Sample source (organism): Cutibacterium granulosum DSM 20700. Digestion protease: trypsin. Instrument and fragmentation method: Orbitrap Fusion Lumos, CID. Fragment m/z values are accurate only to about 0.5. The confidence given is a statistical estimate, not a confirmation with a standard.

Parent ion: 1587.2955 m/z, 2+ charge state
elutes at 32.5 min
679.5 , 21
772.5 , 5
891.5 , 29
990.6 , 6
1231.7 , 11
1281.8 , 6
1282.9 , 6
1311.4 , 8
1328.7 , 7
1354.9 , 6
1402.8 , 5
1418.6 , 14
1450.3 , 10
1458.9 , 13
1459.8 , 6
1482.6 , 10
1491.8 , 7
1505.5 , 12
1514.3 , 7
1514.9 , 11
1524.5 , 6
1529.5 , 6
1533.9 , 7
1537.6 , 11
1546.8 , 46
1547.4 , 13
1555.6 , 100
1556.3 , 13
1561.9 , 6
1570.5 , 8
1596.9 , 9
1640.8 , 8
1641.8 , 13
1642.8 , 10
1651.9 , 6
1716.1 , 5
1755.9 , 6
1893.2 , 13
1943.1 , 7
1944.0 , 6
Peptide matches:
  GIKENHPDVQINLHC[Carbamidomethyl]HSTTGVTM[Oxidation]VTLQK 90%
Calculated monoisotopic mass: 3172.5758 Da
Error: +0.2 ppm
Explained intensity: 34%
Bonds covered: 9 of 27
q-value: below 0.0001
Protein: Oxaloacetate decarboxylase (H641_04583, U1FCV3)
Protein positions: 193-220
Order taken from the database: G1-H6, P7-D8, Q10-I11, N12-L13, H14-C15, S17-L26
Labelled peaks:
1281.8  y12+
1716.1  y15+
1943.1  y17+
679.5  b6+
891.5  b8+
990.6  b9+
1231.7  b11+
1458.9  b13+
1755.9  b15+
1893.2  b16+
1450.3  b26++
1514.3  b27++
1561.9  y14-NH3+
1328.7  b12-NH3+
1505.5  b27-H2O++
1459.8  b13+ iso1
1944.0  y17+ iso1